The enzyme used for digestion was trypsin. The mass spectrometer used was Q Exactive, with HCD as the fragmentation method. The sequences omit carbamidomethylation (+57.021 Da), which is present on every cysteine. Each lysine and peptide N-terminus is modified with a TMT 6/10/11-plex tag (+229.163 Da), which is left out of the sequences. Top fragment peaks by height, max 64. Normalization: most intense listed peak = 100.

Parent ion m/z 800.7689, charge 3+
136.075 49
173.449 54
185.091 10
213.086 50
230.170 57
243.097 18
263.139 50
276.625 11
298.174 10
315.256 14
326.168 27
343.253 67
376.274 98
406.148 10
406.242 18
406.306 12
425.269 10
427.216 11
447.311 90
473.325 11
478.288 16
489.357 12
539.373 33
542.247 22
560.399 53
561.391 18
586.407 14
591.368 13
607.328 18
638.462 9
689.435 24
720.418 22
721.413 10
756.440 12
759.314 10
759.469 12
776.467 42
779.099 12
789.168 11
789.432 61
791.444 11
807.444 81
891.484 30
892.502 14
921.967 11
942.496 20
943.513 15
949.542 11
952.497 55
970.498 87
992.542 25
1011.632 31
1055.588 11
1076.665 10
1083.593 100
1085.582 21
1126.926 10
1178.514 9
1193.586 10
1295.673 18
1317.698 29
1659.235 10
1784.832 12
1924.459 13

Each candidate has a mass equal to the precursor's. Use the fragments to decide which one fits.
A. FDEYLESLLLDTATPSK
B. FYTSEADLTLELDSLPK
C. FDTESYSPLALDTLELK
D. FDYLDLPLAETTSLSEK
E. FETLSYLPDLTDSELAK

Option E, FETLSYLPDLTDSELAK. Matched ions (b and y): 1 for A, 3 for B, 2 for C, 1 for D and 14 for E.

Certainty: 0.99
What each peak is:
* 1083.593 = b7
* 376.274 = y1
* 447.311 = y2
* 970.498 = b6
* 807.444 = b5
* 789.432 = b5-H2O
* 230.170 = cleaved tag
* 952.497 = b6-H2O
* 560.399 = y3
* 213.086 = int PD
* 136.075 = Y immonium
* 776.467 = y5
* 891.484 = y6
* 1317.698 = y10
* 326.168 = int LPD
* 992.542 = y7
* 689.435 = y4
* 720.418 = b4
* 542.247 = int PDLTD
* 1295.673 = b9
* 607.328 = b3
* 478.288 = a2
* 427.216 = int PDLT
* 1055.588 = a7
* 185.091 = int PD-CO